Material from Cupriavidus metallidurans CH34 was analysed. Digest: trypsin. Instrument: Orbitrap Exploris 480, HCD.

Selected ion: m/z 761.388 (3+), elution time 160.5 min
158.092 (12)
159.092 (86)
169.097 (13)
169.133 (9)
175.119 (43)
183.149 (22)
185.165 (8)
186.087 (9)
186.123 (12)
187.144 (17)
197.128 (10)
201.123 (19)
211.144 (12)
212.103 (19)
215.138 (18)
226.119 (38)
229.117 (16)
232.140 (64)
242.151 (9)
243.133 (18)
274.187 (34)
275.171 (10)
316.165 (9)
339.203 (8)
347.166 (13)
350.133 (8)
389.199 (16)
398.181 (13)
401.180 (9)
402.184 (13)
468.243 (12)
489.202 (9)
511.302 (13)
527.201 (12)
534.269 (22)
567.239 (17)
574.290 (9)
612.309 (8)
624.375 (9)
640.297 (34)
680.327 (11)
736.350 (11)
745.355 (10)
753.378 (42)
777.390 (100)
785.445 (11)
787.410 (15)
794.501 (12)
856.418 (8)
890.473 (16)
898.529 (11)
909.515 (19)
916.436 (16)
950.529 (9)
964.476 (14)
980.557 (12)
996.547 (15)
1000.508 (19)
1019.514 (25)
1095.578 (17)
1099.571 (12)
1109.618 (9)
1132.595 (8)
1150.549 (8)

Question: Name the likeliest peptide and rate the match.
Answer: {"DPENALLPNWLEIPIGYN(deam)GR": 0.99}

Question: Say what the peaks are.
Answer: 777.39 (y(7)), 159.09 (W immonium), 232.14 (y(2)), 175.12 (y(1)), 753.38 (b(7)), 640.30 (b(6)), 1019.51 (y(9)), 183.15 (int(LP-CO)), 212.10 (int(PN)), 243.13 (int(LE)), 215.14 (int(LE-CO)), 890.47 (y(8)), 389.20 (y(7)^2), 964.48 (b(9)), 347.17 (y(3)), 398.18 (int(PNW)), 211.14 (int(LP)), 527.20 (b(5)), 158.09 (y(1)-NH3), 736.35 (b(7)-NH3), 680.33 (y(6)), 186.09 (int(NA)), 1150.55 (b(10)), 1132.60 (y(10))